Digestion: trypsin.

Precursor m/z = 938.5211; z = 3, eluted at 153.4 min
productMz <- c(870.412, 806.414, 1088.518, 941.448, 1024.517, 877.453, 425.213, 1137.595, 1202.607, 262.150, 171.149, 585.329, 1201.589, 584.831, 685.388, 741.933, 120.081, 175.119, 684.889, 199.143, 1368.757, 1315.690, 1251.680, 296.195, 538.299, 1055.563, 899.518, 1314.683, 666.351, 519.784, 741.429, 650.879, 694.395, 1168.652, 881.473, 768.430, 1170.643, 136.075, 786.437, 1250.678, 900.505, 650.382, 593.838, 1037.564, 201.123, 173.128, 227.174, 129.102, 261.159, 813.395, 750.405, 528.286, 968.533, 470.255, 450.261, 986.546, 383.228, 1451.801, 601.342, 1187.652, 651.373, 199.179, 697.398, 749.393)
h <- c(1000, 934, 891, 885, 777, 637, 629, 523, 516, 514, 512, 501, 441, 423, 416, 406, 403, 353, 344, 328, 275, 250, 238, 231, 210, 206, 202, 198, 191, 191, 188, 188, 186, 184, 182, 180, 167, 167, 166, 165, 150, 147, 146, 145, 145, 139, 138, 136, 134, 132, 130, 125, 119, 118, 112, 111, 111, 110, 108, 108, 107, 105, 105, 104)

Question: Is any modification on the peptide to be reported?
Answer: Yes. Present: oxidation on M22.

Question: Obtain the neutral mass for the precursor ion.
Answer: 2812.541 Da [(m/z − 1.00728) × 3].

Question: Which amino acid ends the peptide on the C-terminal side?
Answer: That is arginine (R).

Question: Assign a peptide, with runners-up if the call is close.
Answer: VVGTGTSLALSSLLSLLLFAGM(ox)QIYSR
Probability: 99%

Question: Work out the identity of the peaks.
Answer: immonium F (120.081), immonium Y (136.075), a2+ (171.149), internal SL-CO (173.128), y1+ (175.119), b2+ (199.143), internal LL-CO (199.179), internal SL (201.123), internal LL (227.174), internal LF (261.159), y2+ (262.150), y3+ (425.213), y4+ (538.299), y5+ (666.351), y13-NH3++ (749.393), b9-H2O+ (768.430), b9+ (786.437), y7-CH4SO+ (806.414), y6+ (813.395), y7+ (870.412), y8-CH4SO+ (877.453), b10+ (899.518), y8+ (941.448), b11-H2O+ (968.533), b11+ (986.546), y9-CH4SO+ (1024.517), b12-H2O+ (1055.563), y9+ (1088.518), y10-CH4SO+ (1137.595), b13-H2O+ (1168.652), y10+ (1201.589), y11-CH4SO+ (1250.678), y11-CH4SO+ 13C (1251.680), y11+ (1314.683), y11+ 13C (1315.690), b15-H2O+ (1368.757)

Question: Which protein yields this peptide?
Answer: Dolichyl-diphosphooligosaccharide--protein glycosyltransferase subunit KCP2 (Krtcap2, Q5RL79), residues 2 to 28.

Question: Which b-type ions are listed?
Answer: b2, b9, b10 and b11.

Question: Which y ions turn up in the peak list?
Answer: y1, y2, y3, y4, y5, y6, y7, y8, y9, y10 and y11.